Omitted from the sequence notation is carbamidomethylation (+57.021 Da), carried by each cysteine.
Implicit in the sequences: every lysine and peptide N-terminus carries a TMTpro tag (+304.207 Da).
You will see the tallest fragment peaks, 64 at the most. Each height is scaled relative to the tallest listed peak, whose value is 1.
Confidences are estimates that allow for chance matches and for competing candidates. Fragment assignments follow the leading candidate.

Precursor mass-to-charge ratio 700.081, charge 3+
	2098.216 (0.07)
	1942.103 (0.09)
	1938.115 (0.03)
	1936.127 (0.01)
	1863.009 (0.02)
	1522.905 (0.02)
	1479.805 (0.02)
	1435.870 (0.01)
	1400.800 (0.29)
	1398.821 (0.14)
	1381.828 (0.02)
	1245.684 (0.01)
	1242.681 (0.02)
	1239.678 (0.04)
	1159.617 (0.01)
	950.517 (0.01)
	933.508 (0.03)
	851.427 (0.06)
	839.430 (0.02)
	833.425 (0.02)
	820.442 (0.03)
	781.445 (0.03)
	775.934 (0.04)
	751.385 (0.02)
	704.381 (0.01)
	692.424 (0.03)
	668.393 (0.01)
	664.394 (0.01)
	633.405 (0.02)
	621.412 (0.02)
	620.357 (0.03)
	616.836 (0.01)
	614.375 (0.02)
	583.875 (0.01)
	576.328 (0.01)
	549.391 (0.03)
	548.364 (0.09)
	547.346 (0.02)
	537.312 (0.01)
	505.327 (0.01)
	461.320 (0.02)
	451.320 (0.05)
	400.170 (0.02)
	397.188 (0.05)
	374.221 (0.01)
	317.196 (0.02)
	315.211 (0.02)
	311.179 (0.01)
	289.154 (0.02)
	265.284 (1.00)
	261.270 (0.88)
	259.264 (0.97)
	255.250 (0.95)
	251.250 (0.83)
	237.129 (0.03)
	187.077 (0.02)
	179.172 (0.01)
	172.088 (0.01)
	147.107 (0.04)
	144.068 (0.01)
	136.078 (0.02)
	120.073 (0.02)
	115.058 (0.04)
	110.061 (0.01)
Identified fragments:
| m/z | ion |
|---|---|
| 451.320 | y1+ |
| 548.364 | y2+ |
| 576.328 | b3+ |
| 583.875 | y5++ |
| 633.405 | y6++ |
| 704.381 | b5+ |
| 775.934 | b10++ |
| 833.425 | b6+ |
| 1522.905 | y9+ |
| 2098.216 | parent+ |
Candidates:
- GVDAGEVAKDPK: 90%
Mods: only the fixed ones; Formula: C74[13C]21H159N17[15N]6O28; Calculated monoisotopic mass: 2097.2252 Da; Cleavages seen: 6 of 11; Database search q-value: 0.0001; Order not shown by the fragments: G1-D3, A4-G5, A8-D10

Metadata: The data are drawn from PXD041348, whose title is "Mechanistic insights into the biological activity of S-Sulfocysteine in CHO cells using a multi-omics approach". This sample is of Cricetulus griseus origin. Recorded for this sample: run type: fraction series; strain: CHO-K1 GS; material: cells; extract: tryptic peptides, high pH reversed-phase fraction; fraction: fraction 3. Enzyme: trypsin. Analysis was carried out on timsTOF Pro.